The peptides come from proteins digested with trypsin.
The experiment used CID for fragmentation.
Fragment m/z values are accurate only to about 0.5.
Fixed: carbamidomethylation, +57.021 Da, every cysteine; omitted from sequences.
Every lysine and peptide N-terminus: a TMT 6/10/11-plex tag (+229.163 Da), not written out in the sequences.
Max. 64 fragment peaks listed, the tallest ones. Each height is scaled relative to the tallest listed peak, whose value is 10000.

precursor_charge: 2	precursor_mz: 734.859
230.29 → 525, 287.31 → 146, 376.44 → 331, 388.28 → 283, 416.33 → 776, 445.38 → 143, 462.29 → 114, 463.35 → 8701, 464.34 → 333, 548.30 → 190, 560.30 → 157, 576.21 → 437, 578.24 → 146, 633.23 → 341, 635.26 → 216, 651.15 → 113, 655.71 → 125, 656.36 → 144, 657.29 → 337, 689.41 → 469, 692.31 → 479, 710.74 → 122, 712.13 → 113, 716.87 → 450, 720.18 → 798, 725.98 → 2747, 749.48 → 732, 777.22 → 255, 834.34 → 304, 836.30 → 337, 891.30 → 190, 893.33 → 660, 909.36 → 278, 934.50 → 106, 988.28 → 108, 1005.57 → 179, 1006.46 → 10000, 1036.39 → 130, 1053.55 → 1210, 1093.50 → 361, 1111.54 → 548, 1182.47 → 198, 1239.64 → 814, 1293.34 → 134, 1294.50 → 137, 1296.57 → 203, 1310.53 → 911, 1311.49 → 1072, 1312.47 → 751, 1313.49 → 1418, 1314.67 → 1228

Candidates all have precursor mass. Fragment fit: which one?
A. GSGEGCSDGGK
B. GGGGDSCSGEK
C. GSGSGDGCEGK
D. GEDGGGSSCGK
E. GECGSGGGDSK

E. Totals of matched b and y ions: 10 for A, 4 for B, 6 for C, 7 for D and 20 for E.

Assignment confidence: confident, 99%
Marked peaks:
376.44: y_1
388.28: a_2
416.33: b_2
463.35: y_2
464.34: y_2 iso1
576.21: b_3
633.23: b_4
635.26: y_4
720.18: b_5
725.98: precursor-H2O++
749.48: y_6
777.22: b_6
834.34: b_7
836.30: y_7
893.33: y_8
1006.46: b_9
1053.55: y_9
1093.50: b_10